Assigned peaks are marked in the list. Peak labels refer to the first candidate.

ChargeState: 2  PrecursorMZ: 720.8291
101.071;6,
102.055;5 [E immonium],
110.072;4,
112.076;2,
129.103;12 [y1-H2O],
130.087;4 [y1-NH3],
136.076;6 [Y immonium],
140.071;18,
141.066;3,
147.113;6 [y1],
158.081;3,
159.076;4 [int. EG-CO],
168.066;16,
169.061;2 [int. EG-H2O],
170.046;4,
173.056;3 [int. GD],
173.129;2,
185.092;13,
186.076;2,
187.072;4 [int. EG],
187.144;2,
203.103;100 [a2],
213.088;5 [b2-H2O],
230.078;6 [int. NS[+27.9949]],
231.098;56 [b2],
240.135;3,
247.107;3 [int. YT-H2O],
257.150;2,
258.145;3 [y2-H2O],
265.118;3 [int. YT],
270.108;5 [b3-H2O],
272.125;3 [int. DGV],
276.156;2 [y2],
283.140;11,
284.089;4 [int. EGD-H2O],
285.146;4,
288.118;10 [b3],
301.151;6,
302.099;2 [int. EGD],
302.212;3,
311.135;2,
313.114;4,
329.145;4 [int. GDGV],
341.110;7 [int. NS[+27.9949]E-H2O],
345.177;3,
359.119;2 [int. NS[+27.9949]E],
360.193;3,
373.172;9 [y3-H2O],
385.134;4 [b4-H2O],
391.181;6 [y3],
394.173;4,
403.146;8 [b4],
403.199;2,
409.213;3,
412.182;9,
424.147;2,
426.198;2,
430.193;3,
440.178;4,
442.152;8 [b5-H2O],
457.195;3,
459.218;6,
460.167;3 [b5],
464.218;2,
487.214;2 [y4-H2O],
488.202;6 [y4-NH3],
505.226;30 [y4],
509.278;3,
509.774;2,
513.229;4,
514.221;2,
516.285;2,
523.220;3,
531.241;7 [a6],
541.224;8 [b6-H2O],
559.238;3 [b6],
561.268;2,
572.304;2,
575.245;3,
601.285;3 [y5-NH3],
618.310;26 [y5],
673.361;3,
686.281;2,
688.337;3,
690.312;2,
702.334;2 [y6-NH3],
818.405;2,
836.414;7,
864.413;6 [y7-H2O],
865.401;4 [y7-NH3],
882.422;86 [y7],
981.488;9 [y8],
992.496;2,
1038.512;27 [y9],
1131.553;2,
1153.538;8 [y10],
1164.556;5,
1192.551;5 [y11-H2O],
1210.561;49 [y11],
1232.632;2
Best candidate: TEGDGVYTLNS[+27.9949]EK
Estimated confidence: highly likely, 90%
Calculated mass: 1439.6416 Da
Order not fixed by the main ion series: T1-E2, Y7-T8

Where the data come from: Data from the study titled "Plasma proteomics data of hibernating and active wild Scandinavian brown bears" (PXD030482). Organism: Ursus arctos arctos. Experimental condition: material: blood plasma (EDTA); extract: 50K MWCO filter permeate. Protease: trypsin. Acquisition details: instrument Q Exactive HF, fragmentation HCD.